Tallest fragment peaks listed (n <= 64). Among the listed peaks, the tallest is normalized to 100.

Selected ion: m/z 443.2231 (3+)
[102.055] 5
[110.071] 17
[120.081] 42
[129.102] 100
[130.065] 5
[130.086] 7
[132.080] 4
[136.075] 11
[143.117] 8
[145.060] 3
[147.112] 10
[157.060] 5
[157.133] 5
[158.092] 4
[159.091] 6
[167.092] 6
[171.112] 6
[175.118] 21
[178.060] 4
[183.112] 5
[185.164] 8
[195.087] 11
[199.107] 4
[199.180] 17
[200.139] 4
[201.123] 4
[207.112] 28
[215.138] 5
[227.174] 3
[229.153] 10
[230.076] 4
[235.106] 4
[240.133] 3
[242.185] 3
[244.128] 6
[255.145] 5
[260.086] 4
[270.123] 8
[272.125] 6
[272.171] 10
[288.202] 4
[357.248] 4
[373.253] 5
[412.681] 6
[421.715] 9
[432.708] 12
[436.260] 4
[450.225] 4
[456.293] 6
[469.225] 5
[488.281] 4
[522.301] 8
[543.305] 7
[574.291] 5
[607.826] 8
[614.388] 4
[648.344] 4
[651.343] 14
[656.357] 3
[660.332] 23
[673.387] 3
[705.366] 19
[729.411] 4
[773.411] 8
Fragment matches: 175.12 = y1 +R, 272.17 = y2 +P, 648.34 = y6, 705.37 = y7 +G, 421.72 = y8²⁺ +H, 450.23 = y9²⁺ +G, 158.09 = y1-NH3, 255.15 = y2-NH3, 574.29 = y5-NH3, 102.06 = a1, 110.07 = H immonium, 136.08 = Y immonium, 159.09 = W immonium
Candidate: EWLGHGGGYVPR
Conf.: firm, 99%
PTMs: none
Formula: C61H86N18O16
Monoisotopic mass: 1326.6469 Da
Precursor error: +0.4 ppm
Taxon: Phaeodactylum tricornutum
Precursor neutral mass: 1326.647 Da
Order not shown by the fragments: E1-L3, G7-V10

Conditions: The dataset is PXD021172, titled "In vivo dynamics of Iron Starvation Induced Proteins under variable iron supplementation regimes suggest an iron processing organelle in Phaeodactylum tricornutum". Species: Phaeodactylum tricornutum. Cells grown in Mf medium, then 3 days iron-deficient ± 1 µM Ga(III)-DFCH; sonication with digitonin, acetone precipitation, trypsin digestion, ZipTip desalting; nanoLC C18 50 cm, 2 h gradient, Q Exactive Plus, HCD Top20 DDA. The sample: material: cells. Proteolysis was carried out with trypsin. Recorded on Q Exactive Plus.